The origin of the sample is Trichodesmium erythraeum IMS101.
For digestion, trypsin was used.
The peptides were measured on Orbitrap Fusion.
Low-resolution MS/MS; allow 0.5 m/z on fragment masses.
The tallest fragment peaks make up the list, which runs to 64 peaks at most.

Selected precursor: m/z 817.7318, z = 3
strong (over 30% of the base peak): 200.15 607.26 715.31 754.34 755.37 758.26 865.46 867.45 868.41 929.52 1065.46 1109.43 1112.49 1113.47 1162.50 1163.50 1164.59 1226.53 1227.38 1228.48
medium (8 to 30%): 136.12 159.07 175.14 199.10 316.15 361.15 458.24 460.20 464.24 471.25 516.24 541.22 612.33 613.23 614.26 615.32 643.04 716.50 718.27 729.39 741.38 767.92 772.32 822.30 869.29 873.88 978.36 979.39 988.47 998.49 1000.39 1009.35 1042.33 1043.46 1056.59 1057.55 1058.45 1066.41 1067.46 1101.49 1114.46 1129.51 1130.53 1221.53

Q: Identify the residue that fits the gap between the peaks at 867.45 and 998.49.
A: Measured gap 131.04 versus residue mass 131.04: a match to methionine (M).

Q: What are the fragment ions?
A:
175.14: y1 +R
361.15: y3 +GE
460.20: y4 +V
822.30: y7 +NTM(+15.99)
1042.33: y9 +GY
1129.51: y10 +S
1226.53: y11 +P
754.34: b7
867.45: b8 +I
998.49: b9 +M
1112.49: b10 +N
613.23: b11(2+) +L
1065.46: b20-H2O(2+)
464.24: a5
607.26: y5 or b6
136.12: immonium Y
755.37: b7+i
1113.47: b10+i
1130.53: y10+i
1227.38: y11+i

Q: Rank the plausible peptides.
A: IAVAHDFIMNLPSGYNTM(+15.99)VGER (prob. 99%)

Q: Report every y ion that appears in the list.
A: y1, y3, y4, y7, y9, y10 and y11.

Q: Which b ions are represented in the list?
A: b7, b8, b9, b10 and b11.